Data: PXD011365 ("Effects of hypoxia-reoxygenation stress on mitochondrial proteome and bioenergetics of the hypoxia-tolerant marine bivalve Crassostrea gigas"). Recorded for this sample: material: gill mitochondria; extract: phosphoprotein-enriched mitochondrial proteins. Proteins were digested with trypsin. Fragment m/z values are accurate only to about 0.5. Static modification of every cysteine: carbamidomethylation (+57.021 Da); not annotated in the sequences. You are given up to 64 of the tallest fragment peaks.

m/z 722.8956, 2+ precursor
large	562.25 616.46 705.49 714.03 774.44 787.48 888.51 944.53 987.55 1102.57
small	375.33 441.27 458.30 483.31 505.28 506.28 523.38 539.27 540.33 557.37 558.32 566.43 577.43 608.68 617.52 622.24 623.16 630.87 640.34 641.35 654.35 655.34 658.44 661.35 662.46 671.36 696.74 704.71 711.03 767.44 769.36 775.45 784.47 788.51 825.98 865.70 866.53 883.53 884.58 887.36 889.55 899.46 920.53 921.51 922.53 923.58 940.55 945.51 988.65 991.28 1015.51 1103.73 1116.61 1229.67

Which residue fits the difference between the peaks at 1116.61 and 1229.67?
A gap of 113.06 fits leucine or isoleucine (L/I), residue mass 113.08.

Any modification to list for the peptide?
None.

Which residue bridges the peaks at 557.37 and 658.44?
Gap: 101.07 | Match: threonine (T) | Residue mass: 101.05

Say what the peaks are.
375.33 -> y3+ | 577.43 -> y5+ | 787.48 -> y7+ | 888.51 -> y8+ | 987.55 -> y9+ | 1116.61 -> y10+ | 1229.67 -> y11+ | 458.30 -> b4+ | 557.37 -> b5+ | 658.44 -> b6+ | 769.36 -> y7-H2O+ | 441.27 -> b4-NH3+ | 539.27 -> b5-H2O+ | 540.33 -> b5-NH3+ | 640.34 -> b6-H2O+ | 641.35 -> b6-NH3+ | 921.51 -> b9-H2O+ | 714.03 -> precursor-H2O++ | 788.51 -> y7+ isotope | 889.55 -> y8+ isotope | 988.65 -> y9+ isotope

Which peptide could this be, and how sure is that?
QSLEVTPLAMLSR (confidence 0.99)

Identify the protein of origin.
molybdopterin molybdotransferase (CGI_10017868, K1QYH1), residues 117 to 129; it is shared, with other genes numbering 3.